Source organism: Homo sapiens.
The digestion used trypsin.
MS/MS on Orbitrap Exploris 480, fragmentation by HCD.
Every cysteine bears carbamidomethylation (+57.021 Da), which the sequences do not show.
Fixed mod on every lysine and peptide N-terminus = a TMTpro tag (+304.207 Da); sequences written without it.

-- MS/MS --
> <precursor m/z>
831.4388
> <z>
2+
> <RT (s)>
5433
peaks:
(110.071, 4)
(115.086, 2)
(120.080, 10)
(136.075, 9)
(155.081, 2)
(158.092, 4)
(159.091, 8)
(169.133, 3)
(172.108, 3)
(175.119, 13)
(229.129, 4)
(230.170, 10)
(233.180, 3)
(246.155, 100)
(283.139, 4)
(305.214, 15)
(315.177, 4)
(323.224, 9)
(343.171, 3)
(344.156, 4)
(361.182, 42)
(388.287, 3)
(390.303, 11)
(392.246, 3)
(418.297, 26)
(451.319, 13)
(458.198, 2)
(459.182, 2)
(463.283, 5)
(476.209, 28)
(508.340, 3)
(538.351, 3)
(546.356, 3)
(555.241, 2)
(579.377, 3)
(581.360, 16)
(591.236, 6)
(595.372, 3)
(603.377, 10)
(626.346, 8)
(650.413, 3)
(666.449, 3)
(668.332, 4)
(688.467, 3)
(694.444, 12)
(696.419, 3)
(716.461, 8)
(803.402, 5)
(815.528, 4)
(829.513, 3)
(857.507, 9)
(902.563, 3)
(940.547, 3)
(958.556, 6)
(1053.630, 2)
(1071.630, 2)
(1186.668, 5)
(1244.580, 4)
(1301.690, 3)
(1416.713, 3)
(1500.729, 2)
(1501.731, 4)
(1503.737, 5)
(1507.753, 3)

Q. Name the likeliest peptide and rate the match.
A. IYLYTLN[Deamidated]DN[Deamidated]AR
Probability correct: 99%

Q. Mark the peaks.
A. immonium Y = 136.075, y1-17 = 158.092, y1 = 175.119, y2-17 = 229.129, y2 = 246.155, intact tag = 305.214, y3-18 = 343.171, y3-17 = 344.156, y3 = 361.182, a1 = 390.303, b1 = 418.297, y4-18 = 458.198, y4-17 = 459.182, y4 = 476.209, b2 = 581.360, y5 = 591.236, a3 = 666.449, b3 = 694.444, a4 = 829.513, b4 = 857.507, b5-18 = 940.547, b5 = 958.556, b6-18 = 1053.630, b6 = 1071.630, b7 = 1186.668, y10 = 1244.580, b8 = 1301.690, b9 = 1416.713

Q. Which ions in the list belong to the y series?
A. y1, y2, y3, y4, y5 and y10.

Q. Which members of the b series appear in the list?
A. b1, b2, b3, b4, b5, b6, b7, b8 and b9.

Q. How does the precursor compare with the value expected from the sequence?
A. -0.1 ppm, based on a calculated m/z of 831.4389.